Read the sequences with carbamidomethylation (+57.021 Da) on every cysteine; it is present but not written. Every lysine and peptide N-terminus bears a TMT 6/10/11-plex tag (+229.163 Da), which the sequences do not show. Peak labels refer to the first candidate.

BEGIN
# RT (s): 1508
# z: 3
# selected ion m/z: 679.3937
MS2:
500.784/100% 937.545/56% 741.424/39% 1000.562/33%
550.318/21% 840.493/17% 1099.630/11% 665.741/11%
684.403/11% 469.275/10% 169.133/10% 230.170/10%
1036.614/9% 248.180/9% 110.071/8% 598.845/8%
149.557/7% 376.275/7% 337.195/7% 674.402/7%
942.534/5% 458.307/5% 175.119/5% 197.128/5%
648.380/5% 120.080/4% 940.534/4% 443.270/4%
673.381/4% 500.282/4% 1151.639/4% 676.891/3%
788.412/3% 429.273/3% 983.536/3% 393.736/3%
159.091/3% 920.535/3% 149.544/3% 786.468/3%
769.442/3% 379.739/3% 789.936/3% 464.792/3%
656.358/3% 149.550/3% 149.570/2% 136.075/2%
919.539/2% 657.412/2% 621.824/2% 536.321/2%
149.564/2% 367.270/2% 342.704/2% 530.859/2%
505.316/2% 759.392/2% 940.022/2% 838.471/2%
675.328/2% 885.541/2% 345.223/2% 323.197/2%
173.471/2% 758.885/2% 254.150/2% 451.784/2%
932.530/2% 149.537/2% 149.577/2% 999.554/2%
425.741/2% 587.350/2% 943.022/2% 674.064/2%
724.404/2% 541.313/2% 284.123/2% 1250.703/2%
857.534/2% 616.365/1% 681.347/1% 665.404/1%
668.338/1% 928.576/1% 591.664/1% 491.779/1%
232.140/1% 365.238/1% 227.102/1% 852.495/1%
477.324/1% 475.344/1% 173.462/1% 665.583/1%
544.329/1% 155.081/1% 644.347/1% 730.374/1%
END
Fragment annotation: 175.119 y1 +R | 232.140 y2 +G | 345.223 y3 +L | 458.307 y4 +L | 587.350 y5 +E | 684.403 y6 +P | 342.704 y6(2+) | 741.424 y7 +G | 840.493 y8 +V | 937.545 y9 +P | 469.275 y9(2+) | 1036.614 y10 +V | 1151.639 y11 +D | 1250.703 y12 +V | 673.381 b4 | 337.195 b4(2+) | 786.468 b5 +I | 393.736 b5(2+) | 885.541 b6 +V | 443.270 b6(2+) | 1000.562 b7 +D | 500.784 b7(2+) | 1099.630 b8 +V | 550.318 b8(2+) | 598.845 b9(2+) +P | 648.380 b10(2+) +V | 676.891 b11(2+) +G | 789.936 b13(2+) +PE | 724.404 y7-NH3 | 919.539 y9-H2O | 656.358 b4-NH3 | 769.442 b5-NH3 | 983.536 b7-NH3 | 491.779 b7-H2O(2+) | 541.313 b8-H2O(2+) | 857.534 a6 | 155.081 internal-GP | 169.133 internal-VP-CO | 197.128 internal-VP | 227.102 internal-PE | 254.150 internal-PVG | 284.123 internal-GPE | 230.170 intact tag
Match: RTGEIVDVPVGPELLGR (99%)
PTMs: only the fixed ones
Calculated mass: 2035.1629 Da
Bond coverage: 13 of 16
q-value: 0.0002
Residues whose order the peaks leave open: R1-E4

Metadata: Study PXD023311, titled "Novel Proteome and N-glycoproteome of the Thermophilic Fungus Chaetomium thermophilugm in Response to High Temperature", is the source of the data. Origin (species): Thermochaetoides thermophila. Sample details: strain: CGMCC 3.17990; material: mycelium; medium: CCM medium; time: 3 days growth; temperature: 30, 50 and 55 °C mixed in one TMT set; fraction: 3. The digesting enzyme was trypsin. Fragmentation: HCD; instrument: Q Exactive Plus.